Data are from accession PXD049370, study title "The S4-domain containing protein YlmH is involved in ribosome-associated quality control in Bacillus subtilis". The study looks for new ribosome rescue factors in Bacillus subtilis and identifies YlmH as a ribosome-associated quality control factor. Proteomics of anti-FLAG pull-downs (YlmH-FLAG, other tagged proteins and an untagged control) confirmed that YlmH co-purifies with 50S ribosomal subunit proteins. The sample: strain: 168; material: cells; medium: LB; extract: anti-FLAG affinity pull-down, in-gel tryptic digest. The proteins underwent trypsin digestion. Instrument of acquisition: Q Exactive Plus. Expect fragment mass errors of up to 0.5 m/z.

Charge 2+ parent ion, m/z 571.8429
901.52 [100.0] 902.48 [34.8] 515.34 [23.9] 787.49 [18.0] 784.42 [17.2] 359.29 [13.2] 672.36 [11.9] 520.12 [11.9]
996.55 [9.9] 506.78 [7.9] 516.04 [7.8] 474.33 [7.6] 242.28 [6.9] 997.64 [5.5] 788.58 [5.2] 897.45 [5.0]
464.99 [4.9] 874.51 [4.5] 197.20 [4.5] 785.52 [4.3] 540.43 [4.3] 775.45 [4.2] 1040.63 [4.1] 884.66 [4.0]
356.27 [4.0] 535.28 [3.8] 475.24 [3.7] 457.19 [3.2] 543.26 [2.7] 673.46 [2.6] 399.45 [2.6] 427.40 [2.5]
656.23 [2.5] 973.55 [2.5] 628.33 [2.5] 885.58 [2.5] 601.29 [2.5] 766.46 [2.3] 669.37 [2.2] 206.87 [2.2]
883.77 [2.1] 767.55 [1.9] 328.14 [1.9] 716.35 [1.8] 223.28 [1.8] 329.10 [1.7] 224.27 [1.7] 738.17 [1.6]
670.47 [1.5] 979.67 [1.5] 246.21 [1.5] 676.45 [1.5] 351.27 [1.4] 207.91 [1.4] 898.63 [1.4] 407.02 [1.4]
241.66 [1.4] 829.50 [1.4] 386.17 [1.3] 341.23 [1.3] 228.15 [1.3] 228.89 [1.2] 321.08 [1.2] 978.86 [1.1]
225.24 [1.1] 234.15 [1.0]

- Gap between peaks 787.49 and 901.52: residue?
  Subtraction gives 114.03, which matches the residue mass of asparagine (N) (114.04).

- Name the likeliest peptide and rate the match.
  LKNDVVDLVK - very strong

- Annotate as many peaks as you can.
  m/z 242.28: b(2)
m/z 246.21: y(2)
m/z 356.27: b(3)
m/z 359.29: y(3)
m/z 457.19: y(4)-NH3
m/z 474.33: y(4)
m/z 515.34: y(9)²⁺
m/z 669.37: b(6)
m/z 672.36: y(6)
m/z 673.46: y(6) 13C
m/z 766.46: b(7)-H2O
m/z 784.42: b(7)
m/z 785.52: b(7) 13C
m/z 787.49: y(7)
m/z 788.58: y(7) 13C
m/z 897.45: b(8)
m/z 898.63: b(8) 13C
m/z 901.52: y(8)
m/z 902.48: y(8) 13C
m/z 996.55: b(9)
m/z 997.64: b(9) 13C

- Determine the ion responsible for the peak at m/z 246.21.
  Assignment for m/z 246.21: y(2), i.e. the last 2 residues (VK), charge 1+.